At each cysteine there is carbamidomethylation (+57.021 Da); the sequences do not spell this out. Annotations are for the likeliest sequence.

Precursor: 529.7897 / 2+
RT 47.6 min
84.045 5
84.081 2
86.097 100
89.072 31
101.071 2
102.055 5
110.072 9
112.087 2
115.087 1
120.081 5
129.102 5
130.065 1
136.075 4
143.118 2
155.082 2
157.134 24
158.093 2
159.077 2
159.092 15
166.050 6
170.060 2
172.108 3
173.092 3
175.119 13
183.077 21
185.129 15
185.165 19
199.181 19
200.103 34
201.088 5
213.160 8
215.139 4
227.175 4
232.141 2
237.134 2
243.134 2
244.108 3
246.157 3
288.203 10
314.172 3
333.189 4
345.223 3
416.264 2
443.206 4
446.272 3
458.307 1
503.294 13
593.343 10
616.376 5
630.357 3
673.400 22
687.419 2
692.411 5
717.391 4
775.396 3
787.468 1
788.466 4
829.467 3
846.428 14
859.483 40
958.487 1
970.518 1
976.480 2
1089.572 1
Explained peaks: 84.045 [imm. Q-NH3] | 86.097 [imm. L/I] | 101.071 [imm. Q] | 112.087 [imm. R-NH3] | 158.093 [y1-NH3+] | 159.077 [internal SA] | 159.092 [imm. W] | 172.108 [a2+] | 175.119 [y1+] | 183.077 [b2-NH3+] | 200.103 [b2+] | 244.108 [internal WG] | 246.157 [y2+] | 345.223 [y3+] | 416.264 [y4+] | 443.206 [b4+] | 503.294 [y5+] | 616.376 [y6+] | 673.400 [y7+] | 859.483 [y8+] | 970.518 [y9-NH3+]
What it could be:
1) AQWGISAVAR	0.99
Modifications: none | Calculated monoisotopic mass: 1057.5669 Da | Precursor mass error: -1.9 ppm | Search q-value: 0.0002 | Neutral mass: 1057.565 Da | Residues the ladder does not order: A1-Q2

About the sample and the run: The analysed material came from Microbacterium sp. Conditions of this sample: strain: HG3. Digestion enzyme: trypsin. Instrument of acquisition: Q Exactive HF.